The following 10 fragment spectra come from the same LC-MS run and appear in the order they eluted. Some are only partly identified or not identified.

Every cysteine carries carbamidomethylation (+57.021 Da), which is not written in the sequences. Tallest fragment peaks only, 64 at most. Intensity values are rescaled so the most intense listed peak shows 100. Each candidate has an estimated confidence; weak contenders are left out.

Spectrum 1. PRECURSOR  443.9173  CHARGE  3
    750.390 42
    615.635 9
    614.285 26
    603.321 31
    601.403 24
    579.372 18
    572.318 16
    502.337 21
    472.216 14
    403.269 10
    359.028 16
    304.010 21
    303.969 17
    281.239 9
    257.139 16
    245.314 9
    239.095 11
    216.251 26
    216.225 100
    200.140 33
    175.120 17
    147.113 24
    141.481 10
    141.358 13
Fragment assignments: nothing assigned
Shortlist: none found

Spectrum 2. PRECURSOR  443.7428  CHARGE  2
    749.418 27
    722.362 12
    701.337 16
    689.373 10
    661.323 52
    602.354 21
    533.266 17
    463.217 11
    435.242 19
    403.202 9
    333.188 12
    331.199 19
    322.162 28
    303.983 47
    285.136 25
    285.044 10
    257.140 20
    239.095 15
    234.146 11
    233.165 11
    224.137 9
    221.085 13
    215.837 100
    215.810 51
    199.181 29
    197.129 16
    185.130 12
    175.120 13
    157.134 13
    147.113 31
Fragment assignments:
147.113,y1 +K
234.146,y2 +S
331.199,y3 +P
602.354,y6 +LAS
749.418,y7 +F
285.136,b2 +HF
722.362,b7-H2O
257.140,a2
Shortlist: {"HFLASPSK": "85%"}

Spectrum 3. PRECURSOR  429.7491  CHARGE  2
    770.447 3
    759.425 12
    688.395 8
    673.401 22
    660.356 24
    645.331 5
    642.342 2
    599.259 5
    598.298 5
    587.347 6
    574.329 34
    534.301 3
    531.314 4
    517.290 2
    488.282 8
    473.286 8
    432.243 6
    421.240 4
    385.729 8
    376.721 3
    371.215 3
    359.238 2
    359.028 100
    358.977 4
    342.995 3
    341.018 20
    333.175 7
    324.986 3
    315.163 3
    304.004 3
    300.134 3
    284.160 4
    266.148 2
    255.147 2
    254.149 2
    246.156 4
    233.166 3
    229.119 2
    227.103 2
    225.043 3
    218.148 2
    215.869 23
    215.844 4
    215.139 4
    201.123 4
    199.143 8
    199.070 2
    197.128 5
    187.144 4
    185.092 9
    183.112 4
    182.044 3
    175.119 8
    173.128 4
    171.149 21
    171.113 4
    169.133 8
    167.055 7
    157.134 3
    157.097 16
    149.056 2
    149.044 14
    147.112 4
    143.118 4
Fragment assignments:
147.112,y1 +K
333.175,y3 +GE
432.243,y4 +V
531.314,y5 +V
660.356,y6 +E
759.425,y7 +V
199.143,b2 +VV
315.163,y3-H2O
642.342,y6-H2O
371.215,y7-H2O²⁺
171.149,a2
421.240,precursor-NH3²⁺
Shortlist: {"VVEVVGEK": "95%"}
Looks chimeric with: SPVTNIAR [z=2] - y1 175.119, b2 185.092, y2 246.156, b3 284.160, y3 359.238, y5 574.329, y7 770.447

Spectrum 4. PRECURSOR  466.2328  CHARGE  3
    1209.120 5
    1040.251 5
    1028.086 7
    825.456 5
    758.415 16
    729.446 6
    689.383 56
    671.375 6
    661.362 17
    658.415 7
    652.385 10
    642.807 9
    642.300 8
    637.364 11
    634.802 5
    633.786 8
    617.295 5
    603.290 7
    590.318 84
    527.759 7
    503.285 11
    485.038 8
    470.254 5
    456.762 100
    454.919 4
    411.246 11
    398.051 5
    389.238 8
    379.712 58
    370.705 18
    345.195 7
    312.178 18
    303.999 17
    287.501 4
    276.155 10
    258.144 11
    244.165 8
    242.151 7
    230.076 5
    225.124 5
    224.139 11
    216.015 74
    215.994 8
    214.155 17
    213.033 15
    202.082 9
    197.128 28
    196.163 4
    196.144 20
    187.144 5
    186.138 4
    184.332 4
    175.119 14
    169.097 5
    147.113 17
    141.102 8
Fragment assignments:
175.119,y1 +R
312.178,y2 +H
411.246,y3 +V
652.385,y5 +QL
470.254,y8²⁺ +GTE
642.300,y11²⁺ +NDD
633.786,y11-NH3²⁺
642.807,y11²⁺+i
Shortlist: {"INDDGTEQLVHR": "90%"}

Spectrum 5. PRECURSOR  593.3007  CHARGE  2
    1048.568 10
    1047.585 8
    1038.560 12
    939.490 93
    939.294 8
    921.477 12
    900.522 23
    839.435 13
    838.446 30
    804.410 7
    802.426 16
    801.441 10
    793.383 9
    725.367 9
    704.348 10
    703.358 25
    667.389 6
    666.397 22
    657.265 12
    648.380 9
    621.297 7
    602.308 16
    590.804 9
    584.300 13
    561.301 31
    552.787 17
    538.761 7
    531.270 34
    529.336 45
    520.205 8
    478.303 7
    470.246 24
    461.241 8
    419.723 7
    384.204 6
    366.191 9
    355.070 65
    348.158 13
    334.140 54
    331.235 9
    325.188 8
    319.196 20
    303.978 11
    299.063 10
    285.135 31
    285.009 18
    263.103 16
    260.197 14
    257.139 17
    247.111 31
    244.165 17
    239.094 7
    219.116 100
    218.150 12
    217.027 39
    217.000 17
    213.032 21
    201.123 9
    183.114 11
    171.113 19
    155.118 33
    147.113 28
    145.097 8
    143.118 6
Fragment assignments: nothing assigned
Shortlist: no reliable match

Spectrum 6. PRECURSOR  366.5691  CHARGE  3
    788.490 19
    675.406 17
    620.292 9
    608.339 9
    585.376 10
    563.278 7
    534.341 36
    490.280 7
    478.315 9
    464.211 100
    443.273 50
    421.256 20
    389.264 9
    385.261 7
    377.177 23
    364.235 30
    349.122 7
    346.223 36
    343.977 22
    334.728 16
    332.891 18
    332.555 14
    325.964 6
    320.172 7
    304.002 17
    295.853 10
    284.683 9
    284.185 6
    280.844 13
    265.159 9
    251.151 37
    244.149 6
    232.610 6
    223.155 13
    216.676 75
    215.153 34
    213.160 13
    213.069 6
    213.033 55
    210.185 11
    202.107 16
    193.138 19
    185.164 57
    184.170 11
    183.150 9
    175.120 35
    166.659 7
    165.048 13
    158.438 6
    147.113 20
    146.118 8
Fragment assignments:
147.113,y1 +K
675.406,y6
788.490,y7 +L
443.273,y8²⁺ +P
295.853,y8³⁺
213.160,b2 +IV
185.164,a2
Shortlist: {"IVPLELKTGK": "60%"}

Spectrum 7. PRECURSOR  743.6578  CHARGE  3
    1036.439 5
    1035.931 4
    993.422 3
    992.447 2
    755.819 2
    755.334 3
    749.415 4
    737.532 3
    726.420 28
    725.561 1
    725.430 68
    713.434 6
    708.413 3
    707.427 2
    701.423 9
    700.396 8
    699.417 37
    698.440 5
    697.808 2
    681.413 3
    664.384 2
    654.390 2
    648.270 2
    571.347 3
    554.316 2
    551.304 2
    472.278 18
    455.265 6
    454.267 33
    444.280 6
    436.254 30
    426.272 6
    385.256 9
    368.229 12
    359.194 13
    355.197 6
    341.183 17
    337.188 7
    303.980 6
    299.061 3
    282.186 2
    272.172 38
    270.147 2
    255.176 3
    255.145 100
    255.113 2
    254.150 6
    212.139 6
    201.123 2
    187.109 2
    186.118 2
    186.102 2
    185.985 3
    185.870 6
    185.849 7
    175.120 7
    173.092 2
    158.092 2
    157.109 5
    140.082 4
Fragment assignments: nothing assigned
Shortlist: no reliable match

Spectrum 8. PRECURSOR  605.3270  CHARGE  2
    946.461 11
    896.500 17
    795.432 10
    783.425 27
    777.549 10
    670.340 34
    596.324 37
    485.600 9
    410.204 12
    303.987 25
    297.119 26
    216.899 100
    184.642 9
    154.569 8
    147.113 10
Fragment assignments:
147.113,y1 +K
670.340,y6
783.425,y7 +I
896.500,y8 +L
297.119,b3-NH3
410.204,b4-NH3
946.461,b9-H2O
596.324,precursor-H2O²⁺
Shortlist: {"QGQLISSSYVK": "90%"}

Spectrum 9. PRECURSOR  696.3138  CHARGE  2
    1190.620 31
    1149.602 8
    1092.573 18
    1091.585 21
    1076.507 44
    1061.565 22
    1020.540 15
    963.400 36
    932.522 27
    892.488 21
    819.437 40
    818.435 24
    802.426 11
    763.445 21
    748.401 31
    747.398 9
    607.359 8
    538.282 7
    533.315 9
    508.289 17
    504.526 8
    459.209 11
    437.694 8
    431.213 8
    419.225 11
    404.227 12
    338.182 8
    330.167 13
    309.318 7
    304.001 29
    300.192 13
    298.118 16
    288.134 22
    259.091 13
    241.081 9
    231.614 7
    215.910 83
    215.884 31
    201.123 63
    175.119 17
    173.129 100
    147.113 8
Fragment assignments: nothing assigned
Shortlist: no reliable match
A peptide near this m/z would explain some peaks: SIEELANTLNSAK [z=2] - y1 147.113, b2 201.123, b3 330.167, y4 419.225, b4 459.209, y7 747.398, y8 818.435

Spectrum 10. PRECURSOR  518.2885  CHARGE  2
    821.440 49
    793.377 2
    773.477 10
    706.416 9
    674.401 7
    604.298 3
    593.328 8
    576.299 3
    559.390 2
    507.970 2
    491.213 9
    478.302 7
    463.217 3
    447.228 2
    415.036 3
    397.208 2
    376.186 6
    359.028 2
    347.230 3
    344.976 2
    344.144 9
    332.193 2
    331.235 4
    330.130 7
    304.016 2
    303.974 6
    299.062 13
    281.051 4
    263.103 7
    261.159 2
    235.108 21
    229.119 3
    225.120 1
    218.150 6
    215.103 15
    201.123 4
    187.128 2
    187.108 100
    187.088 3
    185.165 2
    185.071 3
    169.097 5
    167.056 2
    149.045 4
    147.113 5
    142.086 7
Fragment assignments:
147.113,y1 +K
347.230,y3 +SI
559.390,y5 +VI
674.401,y6 +D
773.477,y7 +V
263.103,b2 +DF
235.108,a2
Shortlist: {"DFVDVISIK": "65%"}
Looks chimeric with: DVDLDFLAK [z=2] - b2 215.103, y2 218.150, b3 330.130, y3 331.235, y4 478.302, y5 593.328, y6 706.416, y7 821.440

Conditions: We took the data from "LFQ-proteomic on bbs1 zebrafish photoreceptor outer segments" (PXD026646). Source organism: Danio rerio. Conditions of this sample: material: photoreceptor outer segments (retina); genotype: bbs1 knockout; time: adult, 5 months; extract: sucrose gradient enriched outer segments. Protease: trypsin. MS/MS on Q Exactive HF, fragmentation by HCD.